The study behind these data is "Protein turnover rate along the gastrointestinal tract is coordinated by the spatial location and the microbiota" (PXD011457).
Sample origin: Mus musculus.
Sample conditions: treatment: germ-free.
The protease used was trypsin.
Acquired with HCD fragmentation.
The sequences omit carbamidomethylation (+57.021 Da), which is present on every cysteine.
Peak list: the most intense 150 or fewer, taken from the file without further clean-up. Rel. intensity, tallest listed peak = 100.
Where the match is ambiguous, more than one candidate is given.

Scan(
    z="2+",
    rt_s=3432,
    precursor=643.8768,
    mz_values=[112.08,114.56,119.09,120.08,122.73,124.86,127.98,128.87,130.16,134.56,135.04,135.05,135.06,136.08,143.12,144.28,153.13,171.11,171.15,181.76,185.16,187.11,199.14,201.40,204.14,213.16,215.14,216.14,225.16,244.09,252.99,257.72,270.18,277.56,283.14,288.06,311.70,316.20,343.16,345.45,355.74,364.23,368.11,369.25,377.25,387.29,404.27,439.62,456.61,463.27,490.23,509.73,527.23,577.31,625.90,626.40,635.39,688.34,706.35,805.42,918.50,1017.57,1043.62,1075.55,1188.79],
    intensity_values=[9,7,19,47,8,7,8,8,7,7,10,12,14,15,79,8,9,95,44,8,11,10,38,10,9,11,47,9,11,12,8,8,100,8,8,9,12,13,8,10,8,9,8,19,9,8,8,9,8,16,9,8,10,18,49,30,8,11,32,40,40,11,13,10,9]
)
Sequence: AVVVLVENFYK[Label:13C(6)]
Est. probability: 0.99
Molecular formula: C56[13C]6H97N13O16 | Calculated monoisotopic mass: 1285.7378 Da | Backbone bonds with an ion: 9 of 10 | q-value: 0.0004 | Organism: Mus musculus | Stretches of unproven order: A1-V2
Peak annotations:
120.08: imm F
136.08: imm Y
143.12: a2
153.13: y1
171.11: b2
171.15: internal VV-CO
185.16: internal VL-CO
199.14: internal VV
213.16: internal VL
244.09: internal EN
270.18: b3
316.20: y2
343.16: internal VEN
369.25: b4
463.27: y3
490.23: internal VENF
577.31: y4
688.34: y5-H2O
706.35: y5
805.42: y6
918.50: y7
1017.57: y8